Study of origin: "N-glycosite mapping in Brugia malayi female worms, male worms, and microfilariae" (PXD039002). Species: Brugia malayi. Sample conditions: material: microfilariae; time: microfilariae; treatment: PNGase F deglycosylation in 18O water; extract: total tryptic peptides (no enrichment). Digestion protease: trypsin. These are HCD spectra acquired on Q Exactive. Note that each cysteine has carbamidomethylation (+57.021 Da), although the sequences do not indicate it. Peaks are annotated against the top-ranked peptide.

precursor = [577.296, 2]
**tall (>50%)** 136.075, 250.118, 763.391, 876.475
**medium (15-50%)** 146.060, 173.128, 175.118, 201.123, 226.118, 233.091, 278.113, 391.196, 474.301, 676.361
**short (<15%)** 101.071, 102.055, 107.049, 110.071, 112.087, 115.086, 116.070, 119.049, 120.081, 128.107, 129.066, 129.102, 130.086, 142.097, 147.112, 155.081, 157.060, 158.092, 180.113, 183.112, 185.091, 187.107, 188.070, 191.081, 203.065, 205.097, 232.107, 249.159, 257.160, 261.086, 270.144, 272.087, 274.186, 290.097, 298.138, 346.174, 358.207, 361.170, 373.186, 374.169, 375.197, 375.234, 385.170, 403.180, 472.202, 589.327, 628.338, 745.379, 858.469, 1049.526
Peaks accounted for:
- R-NH3 immonium, 112.09
- Y immonium, 136.08
- y(1)-NH3, 158.09
- internal LS-CO, 173.13
- y(1), 175.12
- internal LS-H2O, 183.11
- internal LS, 201.12
- internal SD, 203.07
- a(2), 250.12
- y(2)-NH3, 257.16
- b(2)-NH3, 261.09
- internal SSD-H2O, 272.09
- y(2), 274.19
- b(2), 278.11
- internal SSD, 290.10
- y(3)-NH3, 358.21
- b(3)-H2O, 373.19
- b(3)-NH3, 374.17
- y(3), 375.23
- b(3), 391.20
- internal LSSD, 403.18
- y(4), 474.30
- y(5), 589.33
- y(6), 676.36
- y(7)-H2O, 745.38
- y(7), 763.39
- y(8)-H2O, 858.47
- y(8), 876.48
Top hit: NYLSSDVTVR [99%]
PTMs: none; Chemical formula: C49H80N14O18; Monoisotopic mass: 1152.5775 Da; Share of listed intensity explained: 72%; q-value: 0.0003; Residues the ladder does not order: N1-Y2